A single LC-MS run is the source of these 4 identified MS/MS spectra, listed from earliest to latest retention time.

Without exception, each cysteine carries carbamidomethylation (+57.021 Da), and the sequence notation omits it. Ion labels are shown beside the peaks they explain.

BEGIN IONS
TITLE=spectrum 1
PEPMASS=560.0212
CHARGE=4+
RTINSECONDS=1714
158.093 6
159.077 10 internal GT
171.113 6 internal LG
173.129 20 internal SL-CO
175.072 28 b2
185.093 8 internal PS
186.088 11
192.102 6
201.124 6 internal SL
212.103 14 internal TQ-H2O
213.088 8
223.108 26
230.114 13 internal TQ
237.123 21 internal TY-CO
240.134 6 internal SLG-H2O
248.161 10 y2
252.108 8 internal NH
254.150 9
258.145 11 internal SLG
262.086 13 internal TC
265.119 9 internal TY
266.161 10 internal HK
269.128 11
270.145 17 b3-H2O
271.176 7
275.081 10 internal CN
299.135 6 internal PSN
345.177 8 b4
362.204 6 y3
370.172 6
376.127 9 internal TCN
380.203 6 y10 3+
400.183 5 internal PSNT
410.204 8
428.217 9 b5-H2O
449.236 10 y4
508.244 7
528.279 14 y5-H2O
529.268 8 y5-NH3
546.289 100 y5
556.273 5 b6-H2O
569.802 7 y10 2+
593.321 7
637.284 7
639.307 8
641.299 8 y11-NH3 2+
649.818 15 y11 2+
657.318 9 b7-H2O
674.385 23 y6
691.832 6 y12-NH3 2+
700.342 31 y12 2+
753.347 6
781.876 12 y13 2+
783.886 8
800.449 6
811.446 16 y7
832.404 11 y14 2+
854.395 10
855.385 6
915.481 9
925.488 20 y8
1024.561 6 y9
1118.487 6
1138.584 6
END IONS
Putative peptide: SSLGTQTYTCNVNHKPSNTK
Confidence: 0.99
Other candidates: n/a
Protein match: Immunoglobulin heavy constant gamma 3 (IGHG3, P01860) | Organism: Homo sapiens | Measured neutral mass: 2236.056 Da

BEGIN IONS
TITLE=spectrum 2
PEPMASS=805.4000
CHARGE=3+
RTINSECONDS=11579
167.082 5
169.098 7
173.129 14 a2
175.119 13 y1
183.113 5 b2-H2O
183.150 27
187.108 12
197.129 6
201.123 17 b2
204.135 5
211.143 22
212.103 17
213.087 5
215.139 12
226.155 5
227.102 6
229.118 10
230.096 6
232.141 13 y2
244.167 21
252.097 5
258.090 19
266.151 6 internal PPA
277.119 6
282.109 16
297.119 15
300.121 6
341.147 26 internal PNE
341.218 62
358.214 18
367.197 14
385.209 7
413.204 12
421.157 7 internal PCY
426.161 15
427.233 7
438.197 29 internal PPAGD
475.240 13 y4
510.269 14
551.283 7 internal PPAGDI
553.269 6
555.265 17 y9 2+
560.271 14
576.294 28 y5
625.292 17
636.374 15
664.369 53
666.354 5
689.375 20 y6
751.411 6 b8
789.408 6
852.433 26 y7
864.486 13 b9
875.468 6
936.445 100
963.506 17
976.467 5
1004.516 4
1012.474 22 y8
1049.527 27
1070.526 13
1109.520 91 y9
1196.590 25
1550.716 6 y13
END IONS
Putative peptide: SLPPAGDILPNETPCYITGWGR
Confidence: 0.99
Other candidates: n/a
Protein match: Chymotrypsin-like elastase family member 3B (CELA3B, P08861) | Organism: Homo sapiens | Measured neutral mass: 2413.178 Da

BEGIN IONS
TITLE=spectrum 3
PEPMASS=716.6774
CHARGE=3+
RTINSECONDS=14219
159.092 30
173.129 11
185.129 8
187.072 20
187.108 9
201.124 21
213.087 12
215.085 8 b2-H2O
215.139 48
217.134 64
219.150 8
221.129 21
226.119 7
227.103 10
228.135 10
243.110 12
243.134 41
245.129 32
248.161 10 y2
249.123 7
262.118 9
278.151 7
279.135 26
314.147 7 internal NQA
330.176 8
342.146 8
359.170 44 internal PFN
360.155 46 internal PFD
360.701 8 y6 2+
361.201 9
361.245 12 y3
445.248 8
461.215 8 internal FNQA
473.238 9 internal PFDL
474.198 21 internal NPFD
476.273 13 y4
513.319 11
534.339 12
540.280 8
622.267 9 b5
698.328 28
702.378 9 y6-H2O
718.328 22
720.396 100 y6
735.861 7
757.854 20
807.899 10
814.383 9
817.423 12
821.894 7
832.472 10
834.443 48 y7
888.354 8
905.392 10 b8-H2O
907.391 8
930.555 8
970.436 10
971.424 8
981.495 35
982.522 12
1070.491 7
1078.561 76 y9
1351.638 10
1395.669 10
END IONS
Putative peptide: MTFNQAETFPFNPFDLTK
Confidence: 0.90
Other candidates: n/a
Protein match: Catalase (CAT, P04040) | Organism: Homo sapiens | Measured neutral mass: 2147.010 Da

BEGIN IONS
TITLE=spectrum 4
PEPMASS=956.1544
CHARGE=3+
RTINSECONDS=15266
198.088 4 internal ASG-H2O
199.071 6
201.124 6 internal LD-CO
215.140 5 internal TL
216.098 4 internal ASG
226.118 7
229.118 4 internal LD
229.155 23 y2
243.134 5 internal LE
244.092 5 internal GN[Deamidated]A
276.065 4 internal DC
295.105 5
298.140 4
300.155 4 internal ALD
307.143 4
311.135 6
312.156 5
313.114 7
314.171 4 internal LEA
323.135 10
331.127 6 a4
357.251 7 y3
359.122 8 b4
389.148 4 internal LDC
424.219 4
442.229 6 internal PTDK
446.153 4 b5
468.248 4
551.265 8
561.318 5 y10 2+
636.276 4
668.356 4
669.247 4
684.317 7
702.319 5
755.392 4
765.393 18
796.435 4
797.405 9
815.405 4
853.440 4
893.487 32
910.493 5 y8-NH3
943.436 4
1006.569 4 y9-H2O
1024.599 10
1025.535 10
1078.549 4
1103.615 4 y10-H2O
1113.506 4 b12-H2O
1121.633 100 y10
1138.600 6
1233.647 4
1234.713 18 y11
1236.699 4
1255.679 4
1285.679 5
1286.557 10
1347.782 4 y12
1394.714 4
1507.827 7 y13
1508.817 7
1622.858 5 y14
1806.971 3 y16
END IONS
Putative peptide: DGN[Deamidated]ASGTTLLEALDCILPPTRPTDKPL
Confidence: 0.90
Other candidates: n/a
Measured neutral mass: 2865.441 Da

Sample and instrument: The sample is from Homo sapiens. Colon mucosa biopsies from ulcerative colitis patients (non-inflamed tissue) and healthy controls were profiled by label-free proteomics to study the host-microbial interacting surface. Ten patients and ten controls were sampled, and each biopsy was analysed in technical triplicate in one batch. The sample: material: colon mucosa biopsy (sigmoid); clinical group: ulcerative colitis (non-inflamed tissue); method: nanoLC C18, Q Exactive Plus, positive DDA, label-free. The spectra were recorded with HCD fragmentation.